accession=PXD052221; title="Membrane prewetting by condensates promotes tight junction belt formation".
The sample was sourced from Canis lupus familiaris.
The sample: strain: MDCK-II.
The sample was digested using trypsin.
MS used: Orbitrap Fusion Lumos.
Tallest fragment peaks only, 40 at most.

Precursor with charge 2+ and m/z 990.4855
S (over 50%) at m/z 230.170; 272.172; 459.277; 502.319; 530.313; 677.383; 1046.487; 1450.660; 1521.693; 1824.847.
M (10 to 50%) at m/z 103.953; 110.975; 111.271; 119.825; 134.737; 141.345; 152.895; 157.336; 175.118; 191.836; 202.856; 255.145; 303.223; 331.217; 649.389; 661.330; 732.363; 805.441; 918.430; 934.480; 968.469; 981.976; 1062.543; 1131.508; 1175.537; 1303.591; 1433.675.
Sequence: [+229.1629]-TQAFQEQGEAGGSSTPR (0.99)
Modifications: a TMT 6/10/11-plex tag on the N-terminus
Matched intensity: 80%
Bond coverage: 12 of 16
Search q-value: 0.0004
Protein: protein-serine/threonine phosphatase (SSH3, A0A8P0NDM7)
Protein positions: 613-629
Explained peaks:
| m/z | ion |
|---|---|
| 175.12 | y(1) |
| 230.17 | whole tag |
| 255.15 | y(2)-NH3 |
| 272.17 | y(2) |
| 303.22 | a(1) |
| 331.22 | b(1) |
| 459.28 | b(2) |
| 502.32 | a(3) |
| 530.31 | b(3) |
| 649.39 | a(4) |
| 661.33 | y(7) |
| 677.38 | b(4) |
| 732.36 | y(8) |
| 805.44 | b(5) |
| 918.43 | y(10) |
| 934.48 | b(6) |
| 981.98 | p-NH3++ |
| 1046.49 | y(11) |
| 1062.54 | b(7) |
| 1175.54 | y(12) |
| 1303.59 | y(13) |
| 1433.68 | b(12) |
| 1450.66 | y(14) |
| 1521.69 | y(15) |